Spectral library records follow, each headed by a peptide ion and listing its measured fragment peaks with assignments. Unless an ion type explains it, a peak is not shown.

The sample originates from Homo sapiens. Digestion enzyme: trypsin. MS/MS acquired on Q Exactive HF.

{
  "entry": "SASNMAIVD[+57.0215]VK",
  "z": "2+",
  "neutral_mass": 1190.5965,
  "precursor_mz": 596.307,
  "peakList": [[84.081, 39, "immonium K-NH3"], [86.097, 100, "immonium L/I"], [87.056, 8, "immonium N"], [129.102, 37, "y1-H2O"], [130.086, 25, "y1-NH3"], [131.081, 28, "a2"], [147.112, 37, "y1"], [159.076, 27, "b2"], [228.097, 8, "b3-H2O"], [246.181, 13, "y2"], [284.197, 10, "internal AIV"], [385.206, 11, "internal IVD[+57.0215]"], [418.227, 16, "y3"], [517.295, 31, "y4"], [630.386, 26, "y5"], [701.417, 40, "y6"], [832.448, 12, "y7"]]
}
P(correct): 0.90